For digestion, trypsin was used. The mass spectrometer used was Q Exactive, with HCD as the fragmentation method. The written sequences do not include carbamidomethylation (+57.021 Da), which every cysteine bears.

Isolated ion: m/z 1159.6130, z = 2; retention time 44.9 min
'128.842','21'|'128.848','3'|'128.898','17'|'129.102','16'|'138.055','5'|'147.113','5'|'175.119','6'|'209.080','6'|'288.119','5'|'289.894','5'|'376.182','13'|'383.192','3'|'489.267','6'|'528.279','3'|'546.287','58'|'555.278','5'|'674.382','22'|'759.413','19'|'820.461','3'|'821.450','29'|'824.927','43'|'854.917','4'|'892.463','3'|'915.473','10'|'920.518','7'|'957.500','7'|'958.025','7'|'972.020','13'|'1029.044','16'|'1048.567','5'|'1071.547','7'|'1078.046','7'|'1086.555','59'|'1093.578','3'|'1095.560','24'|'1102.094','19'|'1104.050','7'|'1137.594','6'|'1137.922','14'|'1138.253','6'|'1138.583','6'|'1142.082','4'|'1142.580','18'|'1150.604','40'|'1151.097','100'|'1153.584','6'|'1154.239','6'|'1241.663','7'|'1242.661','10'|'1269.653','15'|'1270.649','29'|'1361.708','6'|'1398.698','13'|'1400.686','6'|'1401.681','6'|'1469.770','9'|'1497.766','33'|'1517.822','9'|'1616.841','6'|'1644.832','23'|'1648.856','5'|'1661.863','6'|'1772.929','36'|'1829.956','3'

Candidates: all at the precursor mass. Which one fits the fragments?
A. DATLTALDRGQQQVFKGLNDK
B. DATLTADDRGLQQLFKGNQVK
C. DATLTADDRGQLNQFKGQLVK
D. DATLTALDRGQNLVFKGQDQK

A, peptide DATLTALDRGQQQVFKGLNDK. Matched ions (b and y): 24 for A, 5 for B, 4 for C and 9 for D.

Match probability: 99%
Fragment matches:
mz,ion
129.102,y1-H2O
147.113,y1
288.119,b3
376.182,y3
383.192,b4-H2O
489.267,y4
528.279,y5-H2O
546.287,y5
555.278,b6-H2O
674.382,y6
759.413,y13++
821.450,y7
915.473,b17++
920.518,y8
957.500,b9
972.020,b18++
1029.044,b19++
1078.046,b20-NH3++
1086.555,b20++
1093.578,y20-NH3++
1102.094,y20++
1142.580,b11
1150.604,precursor-H2O++
1151.097,precursor-NH3++
1270.649,b12
1361.708,y12
1398.698,b13
1469.770,a14
1497.766,b14
1517.822,y13
1616.841,a15
1644.832,b15
1772.929,b16
1829.956,b17